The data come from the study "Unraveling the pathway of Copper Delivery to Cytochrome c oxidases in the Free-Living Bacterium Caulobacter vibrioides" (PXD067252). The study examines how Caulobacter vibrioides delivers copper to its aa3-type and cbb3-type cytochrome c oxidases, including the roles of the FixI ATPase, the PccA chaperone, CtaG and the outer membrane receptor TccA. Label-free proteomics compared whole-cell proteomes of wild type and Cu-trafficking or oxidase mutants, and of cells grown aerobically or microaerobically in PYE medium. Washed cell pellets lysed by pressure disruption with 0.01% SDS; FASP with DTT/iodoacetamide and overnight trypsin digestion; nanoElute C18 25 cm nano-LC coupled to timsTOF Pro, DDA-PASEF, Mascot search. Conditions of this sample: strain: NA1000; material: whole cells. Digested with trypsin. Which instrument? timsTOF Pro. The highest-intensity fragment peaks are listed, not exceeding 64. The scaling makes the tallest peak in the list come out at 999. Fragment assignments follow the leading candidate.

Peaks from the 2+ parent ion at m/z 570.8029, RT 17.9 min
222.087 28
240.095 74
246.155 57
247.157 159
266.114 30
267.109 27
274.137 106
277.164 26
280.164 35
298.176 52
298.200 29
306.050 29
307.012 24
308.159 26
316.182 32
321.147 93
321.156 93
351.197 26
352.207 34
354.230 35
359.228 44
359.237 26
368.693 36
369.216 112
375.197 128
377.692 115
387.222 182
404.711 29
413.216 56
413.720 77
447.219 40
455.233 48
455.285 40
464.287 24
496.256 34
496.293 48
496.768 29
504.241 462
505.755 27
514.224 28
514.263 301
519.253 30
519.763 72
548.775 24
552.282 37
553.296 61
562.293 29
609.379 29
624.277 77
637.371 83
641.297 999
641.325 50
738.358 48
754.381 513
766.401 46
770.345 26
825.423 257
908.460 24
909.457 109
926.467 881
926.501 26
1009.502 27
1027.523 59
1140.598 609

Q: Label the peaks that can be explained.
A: 246.155 = y2 +AR, 375.197 = y3 +E, 504.241 = y4 +E, 641.297 = y5 +H, 321.156 = y5(2+), 754.381 = y6 +L, 377.692 = y6(2+), 825.423 = y7 +A, 413.216 = y7(2+), 926.467 = y8 +T, 1027.523 = y9 +T, 514.263 = y9(2+), 316.182 = b3 +LTT, 387.222 = b4 +A, 637.371 = b6 +LH, 766.401 = b7 +E, 624.277 = y5-NH3, 368.693 = y6-H2O(2+), 908.460 = y8-H2O, 909.457 = y8-NH3, 455.233 = y8-NH3(2+), 1009.502 = y9-H2O, 505.755 = y9-NH3(2+), 298.176 = b3-H2O, 369.216 = b4-H2O, 359.228 = a4, 562.293 = p-NH3(2+), 1140.598 = p, 267.109 = int(HE), 274.137 = int(TTA)

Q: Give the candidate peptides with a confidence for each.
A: LTTALHEEAR, near certain, 99%

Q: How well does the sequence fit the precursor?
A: Calc. m/z 570.8040, error -2.0 ppm.

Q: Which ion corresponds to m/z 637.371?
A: The ion observed at m/z 637.371 is b6. It represents the first 6 residues (LTTALH), charge 1+.